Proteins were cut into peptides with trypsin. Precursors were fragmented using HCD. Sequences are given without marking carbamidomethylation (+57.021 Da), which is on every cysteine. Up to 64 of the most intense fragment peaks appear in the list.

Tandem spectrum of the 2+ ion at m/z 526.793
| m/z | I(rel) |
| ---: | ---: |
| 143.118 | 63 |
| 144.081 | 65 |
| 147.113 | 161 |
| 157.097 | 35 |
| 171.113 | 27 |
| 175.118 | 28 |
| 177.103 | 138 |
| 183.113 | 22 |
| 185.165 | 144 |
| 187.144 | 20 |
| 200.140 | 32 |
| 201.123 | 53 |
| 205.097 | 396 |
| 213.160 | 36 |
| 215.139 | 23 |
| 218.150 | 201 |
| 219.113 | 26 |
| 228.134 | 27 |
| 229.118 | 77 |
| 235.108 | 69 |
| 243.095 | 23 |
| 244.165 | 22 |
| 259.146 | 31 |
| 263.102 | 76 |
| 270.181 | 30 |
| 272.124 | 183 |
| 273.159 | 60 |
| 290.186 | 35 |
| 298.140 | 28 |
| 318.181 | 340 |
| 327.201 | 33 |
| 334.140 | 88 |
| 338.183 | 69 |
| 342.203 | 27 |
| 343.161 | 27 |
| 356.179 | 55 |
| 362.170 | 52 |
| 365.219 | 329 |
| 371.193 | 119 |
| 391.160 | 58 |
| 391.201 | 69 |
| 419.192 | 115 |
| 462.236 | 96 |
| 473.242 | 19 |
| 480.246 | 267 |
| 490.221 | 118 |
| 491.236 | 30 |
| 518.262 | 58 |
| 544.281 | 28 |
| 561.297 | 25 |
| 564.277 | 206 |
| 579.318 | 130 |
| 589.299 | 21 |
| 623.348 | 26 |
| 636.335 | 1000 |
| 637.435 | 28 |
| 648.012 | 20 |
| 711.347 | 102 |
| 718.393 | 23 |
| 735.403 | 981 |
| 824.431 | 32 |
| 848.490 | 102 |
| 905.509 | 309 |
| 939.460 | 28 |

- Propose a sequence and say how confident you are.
  FGIVGVDFAK - 99%

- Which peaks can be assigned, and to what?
  143.118	internal GI-CO
147.113	y1
157.097	internal VG
171.113	internal GI
177.103	a2
185.165	internal IV-CO
200.140	y2-H2O
201.123	y2-NH3
205.097	b2
213.160	internal IV
218.150	y2
219.113	internal FA
235.108	internal DF-CO
263.102	internal DF
270.181	internal GIV
272.124	internal GVD
290.186	a3
318.181	b3
327.201	internal GIVG
334.140	internal DFA
362.170	internal VDF
365.219	y3
371.193	internal VGVD
419.192	internal GVDF
462.236	y4-H2O
480.246	y4
579.318	y5
636.335	y6
735.403	y7
848.490	y8
905.509	y9
Another precursor seems to contribute: LDLFPEYR [z=2] - y1 175.118, b2 229.118, y2 338.183, b3 342.203, y4 564.277, y5 711.347, y6 824.431, y7 939.460